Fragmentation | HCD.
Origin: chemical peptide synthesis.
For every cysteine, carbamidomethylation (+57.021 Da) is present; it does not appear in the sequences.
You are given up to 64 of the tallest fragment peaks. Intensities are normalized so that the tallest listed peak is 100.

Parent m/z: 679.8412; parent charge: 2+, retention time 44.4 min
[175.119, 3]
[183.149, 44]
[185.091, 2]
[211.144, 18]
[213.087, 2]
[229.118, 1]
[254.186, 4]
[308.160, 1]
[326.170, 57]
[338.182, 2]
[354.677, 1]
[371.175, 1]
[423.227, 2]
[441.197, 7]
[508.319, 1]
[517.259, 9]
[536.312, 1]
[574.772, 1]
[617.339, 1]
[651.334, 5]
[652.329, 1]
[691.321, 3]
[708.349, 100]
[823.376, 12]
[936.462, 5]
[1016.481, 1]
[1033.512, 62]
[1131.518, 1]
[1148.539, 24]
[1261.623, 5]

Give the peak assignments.
y1 +R	175.119
y2 +Y	338.182
y5 +PCL	708.349
y5++	354.677
y6 +D	823.376
y7 +L	936.462
y8 +P	1033.512
y8++	517.259
y9 +D	1148.539
y9++	574.772
y10 +L	1261.623
b2 +PL	211.144
b3 +D	326.170
b4 +P	423.227
b5 +L	536.312
b6 +D	651.334
y5-NH3	691.321
y8-NH3	1016.481
y9-NH3	1131.518
b3-H2O	308.160
a2	183.149
internal DP-CO	185.091
internal DP	213.087
internal LD	229.118
internal PCL	371.175
internal DPLD	441.197

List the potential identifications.
PLDPLDPCLYR 99%